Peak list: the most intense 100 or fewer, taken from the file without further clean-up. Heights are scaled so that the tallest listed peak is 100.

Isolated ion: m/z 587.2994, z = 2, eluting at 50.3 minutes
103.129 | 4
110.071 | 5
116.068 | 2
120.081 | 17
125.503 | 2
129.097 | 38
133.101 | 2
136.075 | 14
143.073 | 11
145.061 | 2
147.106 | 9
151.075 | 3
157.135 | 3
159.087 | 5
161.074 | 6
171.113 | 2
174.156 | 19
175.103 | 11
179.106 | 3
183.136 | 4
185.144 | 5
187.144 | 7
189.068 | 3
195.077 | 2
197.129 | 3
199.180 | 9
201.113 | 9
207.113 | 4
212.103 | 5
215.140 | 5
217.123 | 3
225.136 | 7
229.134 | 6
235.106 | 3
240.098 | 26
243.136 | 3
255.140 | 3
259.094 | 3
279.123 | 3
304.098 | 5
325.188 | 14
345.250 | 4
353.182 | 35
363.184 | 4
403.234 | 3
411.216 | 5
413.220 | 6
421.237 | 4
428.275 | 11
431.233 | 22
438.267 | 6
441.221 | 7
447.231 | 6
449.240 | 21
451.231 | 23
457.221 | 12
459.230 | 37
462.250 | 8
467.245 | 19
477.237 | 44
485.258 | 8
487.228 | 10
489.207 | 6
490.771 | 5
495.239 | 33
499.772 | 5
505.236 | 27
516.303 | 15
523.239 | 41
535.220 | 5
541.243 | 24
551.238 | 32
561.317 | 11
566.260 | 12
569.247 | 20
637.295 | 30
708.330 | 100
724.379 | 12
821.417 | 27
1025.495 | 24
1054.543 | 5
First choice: [Gln->pyro-Glu]-QQLIAADFER
Probability correct: 99%
Next best: n/a
Modified residues: cyclisation to pyroglutamate on the N-terminus
Formula: C52H80N14O17
Precursor error: +1.4 ppm
Bonds covered: 6 of 9
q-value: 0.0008
Order taken from the database: Q1-Q2, F8-R10
Fragment ions: y6+ = 708.330, b3+ = 353.182, y5+ = 637.295, y7+ = 821.417, b2+ = 240.098, y3+ = 451.231, b4-NH3+ = 449.240, imm(F) = 120.081, a3+ = 325.188, y4+ = 566.260, a2+ = 212.103, y7++ = 411.216

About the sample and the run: The digesting enzyme was trypsin.